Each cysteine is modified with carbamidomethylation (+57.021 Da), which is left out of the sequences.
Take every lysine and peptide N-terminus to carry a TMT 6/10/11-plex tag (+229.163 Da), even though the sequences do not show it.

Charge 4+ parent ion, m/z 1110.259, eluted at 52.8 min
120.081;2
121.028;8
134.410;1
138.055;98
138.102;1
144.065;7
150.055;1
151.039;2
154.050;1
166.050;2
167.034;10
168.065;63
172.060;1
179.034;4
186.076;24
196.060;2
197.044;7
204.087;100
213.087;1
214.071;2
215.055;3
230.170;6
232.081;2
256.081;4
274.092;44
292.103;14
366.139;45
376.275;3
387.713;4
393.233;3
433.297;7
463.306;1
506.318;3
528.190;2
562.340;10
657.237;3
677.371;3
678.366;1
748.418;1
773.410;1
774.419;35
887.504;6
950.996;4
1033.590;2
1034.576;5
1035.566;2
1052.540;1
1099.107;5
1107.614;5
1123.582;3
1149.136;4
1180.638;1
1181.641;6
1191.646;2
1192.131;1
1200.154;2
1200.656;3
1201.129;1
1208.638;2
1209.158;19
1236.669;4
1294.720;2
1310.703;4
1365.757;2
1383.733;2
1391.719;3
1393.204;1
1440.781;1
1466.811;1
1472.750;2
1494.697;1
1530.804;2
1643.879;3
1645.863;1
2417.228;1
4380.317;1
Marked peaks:
y1 +K	376.275
y2 +G	433.297
y3 +E	562.340
y5 +PD	774.419
y5++	387.713
y6 +L	887.504
y7 +F	1034.576
y8 +F	1181.641
y9 +I	1294.720
y10 +A	1365.757
y11 +T	1466.811
b1 +Y	393.233
b2 +L	506.318
b5 +GNA	748.418
b8 +TAI	1033.590
b10-NH3	1310.703
oxonium HexNAc fragment	138.055
oxonium HexNAc fragment	144.065
oxonium HexNAc-2H2O	168.065
oxonium HexNAc-H2O	186.076
oxonium HexNAc	204.087
oxonium HexHexNAc	366.139
oxonium Hex2HexNAc	528.190
Y0++	1107.614
Y1++	1209.158
Y2+Fuc++	1383.733
Y3++	1391.719
Y4++	1472.750
internal PD	213.087
immonium F	120.081
whole tag	230.170
Best candidate: YLGNATAIFFLPDEGK plus an N-glycan near 2223 Da; its composition is open, taking the precursor as the M+1 isotope peak 90%

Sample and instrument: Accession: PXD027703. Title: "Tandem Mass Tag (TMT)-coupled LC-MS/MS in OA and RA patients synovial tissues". The analysed material came from Homo sapiens. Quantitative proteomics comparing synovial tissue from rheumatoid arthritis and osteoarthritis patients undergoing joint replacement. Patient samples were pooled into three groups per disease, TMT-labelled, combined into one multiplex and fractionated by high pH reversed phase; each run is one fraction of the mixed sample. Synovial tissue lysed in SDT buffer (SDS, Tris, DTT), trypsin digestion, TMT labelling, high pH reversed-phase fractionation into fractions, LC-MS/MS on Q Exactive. Recorded for this sample: run type: fraction series; material: synovial tissue; mixed groups: rheumatoid arthritis pools and osteoarthritis pools; extract: high pH reversed-phase peptide fraction. Cleavage enzyme: trypsin. Tandem mass spectra were obtained on Q Exactive by means of HCD fragmentation.